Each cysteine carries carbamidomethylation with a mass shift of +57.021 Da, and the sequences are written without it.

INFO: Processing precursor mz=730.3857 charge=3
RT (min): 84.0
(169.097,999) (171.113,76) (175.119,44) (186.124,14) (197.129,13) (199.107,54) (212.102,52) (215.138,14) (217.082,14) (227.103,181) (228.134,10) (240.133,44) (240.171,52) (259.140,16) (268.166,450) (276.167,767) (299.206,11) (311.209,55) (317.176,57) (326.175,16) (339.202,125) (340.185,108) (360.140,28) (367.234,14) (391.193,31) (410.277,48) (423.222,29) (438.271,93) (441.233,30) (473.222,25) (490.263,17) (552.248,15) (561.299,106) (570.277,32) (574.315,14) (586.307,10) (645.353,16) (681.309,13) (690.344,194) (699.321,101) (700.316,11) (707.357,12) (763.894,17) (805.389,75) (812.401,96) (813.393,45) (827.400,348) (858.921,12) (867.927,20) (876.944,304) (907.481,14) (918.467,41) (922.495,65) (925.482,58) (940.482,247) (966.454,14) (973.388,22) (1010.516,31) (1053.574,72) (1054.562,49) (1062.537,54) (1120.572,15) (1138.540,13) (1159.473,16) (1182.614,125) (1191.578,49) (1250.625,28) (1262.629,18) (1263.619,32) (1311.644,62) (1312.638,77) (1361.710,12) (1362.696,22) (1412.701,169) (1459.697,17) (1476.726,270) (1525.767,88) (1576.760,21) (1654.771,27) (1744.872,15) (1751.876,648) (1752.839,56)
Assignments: int(AP) 169.097, y2 276.167, y15 1751.876, b3 268.166, y7 827.400, y8 940.482, y6 690.344, int(PE) 227.103, y12 1412.701, b4 339.202, y10 1182.614, int(PEI) 340.185, y5 561.299, int(PEITEE) 699.321, b5 438.271, y13 1525.767, y11 isotope 1312.638, b2 171.113, y9 1053.574, y11 1311.644, a4 311.209, int(PE-CO) 199.107, a3 240.171, a5 410.277, y1 175.119, int(APA) 240.133, int(PEITE) 570.277, y3 391.193, int(PEIT) 441.233, int(TEE) 360.140, int(EITE) 473.222, y15-NH3 2+ 867.927, y4 490.263, y2-NH3 259.140, int(DT) 217.082, int(IT) 215.138, int(VP) 197.129
Hits:
* VAPAVPEITEEILHEAVDTR	almost certain, 99%
PTMs: none
Monoisotopic mass: 2188.1376 Da
Share of listed intensity explained: 76%
Bonds covered: 17 of 19
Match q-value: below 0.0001
Source protein: Uncharacterized protein (SMACR_01089, A0A8S8ZFK4)
Order taken from the database: V1-A2, P6-E7

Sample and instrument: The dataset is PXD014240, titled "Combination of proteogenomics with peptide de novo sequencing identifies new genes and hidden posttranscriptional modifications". Organism(s): Sordaria macrospora. The sample: strain: R19027 (wild type); genotype: wild type; genome: PRJNA391581; material: mycelium; time: 7 days; medium: BMM liquid medium; method: trypsin digestion, pH 8. Protein cleavage by trypsin.